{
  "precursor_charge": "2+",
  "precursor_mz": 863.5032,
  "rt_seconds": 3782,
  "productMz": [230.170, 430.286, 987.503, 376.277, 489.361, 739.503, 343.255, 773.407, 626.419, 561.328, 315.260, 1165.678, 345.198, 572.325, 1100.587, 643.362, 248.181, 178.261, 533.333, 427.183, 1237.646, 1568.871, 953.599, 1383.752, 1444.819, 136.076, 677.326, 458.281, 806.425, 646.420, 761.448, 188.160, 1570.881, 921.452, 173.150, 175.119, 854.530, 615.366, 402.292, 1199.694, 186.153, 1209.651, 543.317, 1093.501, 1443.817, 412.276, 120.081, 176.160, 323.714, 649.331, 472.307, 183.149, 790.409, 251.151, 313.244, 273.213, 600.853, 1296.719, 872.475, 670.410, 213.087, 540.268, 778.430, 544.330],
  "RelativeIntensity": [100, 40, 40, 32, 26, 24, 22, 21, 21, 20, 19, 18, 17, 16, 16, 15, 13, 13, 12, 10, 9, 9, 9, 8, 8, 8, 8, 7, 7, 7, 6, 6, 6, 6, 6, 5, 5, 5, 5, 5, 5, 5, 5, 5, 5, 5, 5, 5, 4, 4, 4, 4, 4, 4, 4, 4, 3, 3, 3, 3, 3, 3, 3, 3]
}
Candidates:
1. (+229.16)-ISMPDVDLHIK(+229.16) (confidence 0.50)
2. (+229.16)-ISMPDVDLHLK(+229.16) (confidence 0.50)
The sequence fits with Ile and with Leu.
Observed mass: 1724.992 Da
Assignments, taking the likeliest candidate: internal-PD 213.087, intact tag 230.170, internal-LH 251.151, a1+ 315.260, b1+ 343.255, y1+ 376.277, a2+ 402.292, b2-H2O+ 412.276, internal-PDVD 427.183, b2+ 430.286, y2+ 489.361, a3+ 533.333, internal-PDVDL 540.268, b3-H2O+ 543.317, b3+ 561.328, y3+ 626.419, internal-PDVDLH 677.326, y4+ 739.503, b5+ 773.407, y5+ 854.530, b6+ 872.475, y6+ 953.599, b7+ 987.503, b8+ 1100.587, y8+ 1165.678, a9+ 1209.651, b9+ 1237.646, y9+ 1296.719, y10+ 1383.752
Likely interfering peptide: (+229.16)-DINAYNGDEPTNK(+229.16)LPFPIIDDK(+229.16)NR, 4+, precursor 862.47. Ions: y1+ 175.119, b2+ 458.281, b3+ 572.325, b4+ 643.362, y3+ 646.420, y4+ 761.448, b5+ 806.425, y8+ 1199.694, y10+ 1443.817

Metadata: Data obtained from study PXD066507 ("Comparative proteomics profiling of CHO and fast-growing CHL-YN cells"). This one is from Cricetulus griseus. Digestion of the proteins employed trypsin. Instrument: Orbitrap Fusion Lumos; fragmentation: HCD.